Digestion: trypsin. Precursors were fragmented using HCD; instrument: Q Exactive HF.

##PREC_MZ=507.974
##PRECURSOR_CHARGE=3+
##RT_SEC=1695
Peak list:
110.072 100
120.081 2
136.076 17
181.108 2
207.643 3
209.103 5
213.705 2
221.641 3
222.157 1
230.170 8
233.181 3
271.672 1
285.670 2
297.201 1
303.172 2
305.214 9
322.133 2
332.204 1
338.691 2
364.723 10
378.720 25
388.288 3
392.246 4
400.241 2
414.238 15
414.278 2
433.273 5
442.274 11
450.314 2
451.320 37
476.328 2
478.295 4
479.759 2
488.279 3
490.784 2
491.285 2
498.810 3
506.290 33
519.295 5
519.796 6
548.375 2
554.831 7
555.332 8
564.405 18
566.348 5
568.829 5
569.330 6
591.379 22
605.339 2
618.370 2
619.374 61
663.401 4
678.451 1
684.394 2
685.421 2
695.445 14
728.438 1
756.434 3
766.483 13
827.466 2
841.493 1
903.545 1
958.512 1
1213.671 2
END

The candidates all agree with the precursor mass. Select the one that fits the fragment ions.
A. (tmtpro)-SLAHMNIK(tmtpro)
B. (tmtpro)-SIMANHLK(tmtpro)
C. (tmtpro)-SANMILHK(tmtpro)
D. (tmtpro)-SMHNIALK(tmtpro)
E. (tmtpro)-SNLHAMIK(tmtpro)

E; (tmtpro)-SNLHAMIK(tmtpro). The b and y ion matches total 6 for A, 5 for B, 2 for C, 5 for D and 14 for E.

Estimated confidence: very high
What each peak is: y1 (451.320) | y2 (564.405) | y3 (695.445) | y4 (766.483) | y5 (903.545) | b1 (392.246) | b2 (506.290) | b3 (619.374) | b4 (756.434) | b4++ (378.720) | b5 (827.466) | b5++ (414.238) | b6 (958.512) | b6++ (479.759) | b2-H2O (488.279) | a2 (478.295) | a3 (591.379) | a4 (728.438) | internal HA-CO (181.108) | internal HA (209.103) | imm(H) (110.072) | intact tag (305.214)